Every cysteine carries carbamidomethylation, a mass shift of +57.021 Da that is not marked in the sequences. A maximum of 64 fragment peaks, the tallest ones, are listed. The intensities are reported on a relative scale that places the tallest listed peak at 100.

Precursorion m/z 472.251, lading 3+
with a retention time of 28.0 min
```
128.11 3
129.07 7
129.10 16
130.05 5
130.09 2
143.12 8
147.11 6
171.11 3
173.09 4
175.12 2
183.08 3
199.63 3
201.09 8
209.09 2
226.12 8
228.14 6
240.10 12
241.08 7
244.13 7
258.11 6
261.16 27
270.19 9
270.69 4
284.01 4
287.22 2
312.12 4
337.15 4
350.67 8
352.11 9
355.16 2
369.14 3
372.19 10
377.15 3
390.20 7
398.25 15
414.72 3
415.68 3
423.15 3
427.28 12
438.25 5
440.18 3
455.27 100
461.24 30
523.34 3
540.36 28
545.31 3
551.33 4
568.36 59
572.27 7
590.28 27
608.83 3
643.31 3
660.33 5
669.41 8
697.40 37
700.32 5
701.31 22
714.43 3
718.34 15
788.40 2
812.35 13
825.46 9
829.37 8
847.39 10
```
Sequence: RLQGLEQEAENK
Confidence in the match: confident
Mods: none
Elemental formula: C58H99N19O22
Matched intensity: 82%
Backbone bonds with an ion: 10 of 11
Organism: Homo sapiens
Observed mass: 1413.731 Da
Order not shown by the fragments: R1-L2
Interpreted peaks: y1-H2O at 129.10 | y1-NH3 at 130.09 | int GL-CO at 143.12 | y1 at 147.11 | int GL at 171.11 | int EA-CO at 173.09 | int EA-H2O at 183.08 | b3++ at 199.63 | int EA at 201.09 | b4++ at 228.14 | int EQ-H2O at 240.10 | y2-NH3 at 244.13 | int EQ at 258.11 | y2 at 261.16 | b2 at 270.19 | y6-H2O++ at 350.67 | y3-H2O at 372.19 | y3 at 390.20 | b3 at 398.25 | y7-NH3++ at 415.68 | a4 at 427.28 | b4-NH3 at 438.25 | b4 at 455.27 | y4 at 461.24 | a5 at 540.36 | b5-NH3 at 551.33 | b5 at 568.36 | y5-H2O at 572.27 | y5 at 590.28 | a6 at 669.41 | b6 at 697.40 | y6-NH3 at 701.31 | y6 at 718.34 | b7 at 825.46 | y7-H2O at 829.37 | y7 at 847.39

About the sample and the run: Sample source (organism): Homo sapiens. The peptide ions were fragmented by HCD.